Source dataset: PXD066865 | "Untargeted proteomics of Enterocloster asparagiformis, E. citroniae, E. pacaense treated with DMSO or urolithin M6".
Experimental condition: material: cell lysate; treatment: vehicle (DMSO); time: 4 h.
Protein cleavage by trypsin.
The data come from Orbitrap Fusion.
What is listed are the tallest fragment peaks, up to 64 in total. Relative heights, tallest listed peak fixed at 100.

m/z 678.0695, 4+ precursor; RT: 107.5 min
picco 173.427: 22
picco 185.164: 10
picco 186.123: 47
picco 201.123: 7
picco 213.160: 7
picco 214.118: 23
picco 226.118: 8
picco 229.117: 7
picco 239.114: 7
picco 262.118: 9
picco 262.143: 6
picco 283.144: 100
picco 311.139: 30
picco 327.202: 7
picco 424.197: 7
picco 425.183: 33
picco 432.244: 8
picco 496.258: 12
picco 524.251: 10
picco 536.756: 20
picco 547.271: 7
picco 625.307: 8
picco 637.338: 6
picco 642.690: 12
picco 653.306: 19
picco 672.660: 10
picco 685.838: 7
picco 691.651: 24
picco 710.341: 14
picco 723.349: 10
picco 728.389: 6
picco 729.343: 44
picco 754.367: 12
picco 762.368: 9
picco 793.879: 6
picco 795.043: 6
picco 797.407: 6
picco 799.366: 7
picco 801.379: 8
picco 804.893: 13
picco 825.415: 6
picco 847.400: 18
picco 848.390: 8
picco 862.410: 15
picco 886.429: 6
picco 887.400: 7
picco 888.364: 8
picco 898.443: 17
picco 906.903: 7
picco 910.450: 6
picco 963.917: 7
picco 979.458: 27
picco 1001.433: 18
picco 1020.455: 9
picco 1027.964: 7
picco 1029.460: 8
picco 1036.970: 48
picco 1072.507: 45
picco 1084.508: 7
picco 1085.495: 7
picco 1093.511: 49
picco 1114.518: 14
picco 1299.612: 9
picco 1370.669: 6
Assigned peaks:
262.143,y2 +DK
432.244,y4 +AV
547.271,y5 +D
710.341,y6 +Y
847.400,y7 +H
424.197,y7 2+
1072.507,y9 +PQ
536.756,y9 2+
1370.669,y12 +ANI
685.838,y12 2+
754.367,y13 2+ +H
804.893,y14 2+ +T
862.410,y15 2+ +D
979.458,y17 2+ +SF
653.306,y17 3+
1036.970,y18 2+ +D
691.651,y18 3+
1093.511,y19 2+ +I
729.343,y19 3+
762.368,y20 3+ +V
311.139,b2 +YF
425.183,b3 +N
524.251,b4 +V
637.338,b5 +I
1027.964,y18-H2O 2+
1084.508,y19-H2O 2+
283.144,a2
496.258,a4
185.164,VI-CO internal
186.123,NV-CO internal
201.123,ID-CO internal
213.160,VI internal
214.118,NV internal
226.118,PQ internal
229.117,ID internal
239.114,TH internal
262.118,FN internal
327.202,NVI internal
Rank 1: YFNVIDSFDTHANIPQHYDAVDK (confident, 99%)
PTMs: none; Molecular formula: C123H173N31O39; Calculated monoisotopic mass: 2708.2507 Da; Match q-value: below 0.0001; Protein: Meso-diaminopimelate D-dehydrogenase (WMQ36_19065, A0ABV1D9K9); Location: 86-108; Organism: Enterocloster hominis; Order taken from the database: Y1-F2, S7-F8, A12-I14, P15-Q16, A20-V21, D22-K23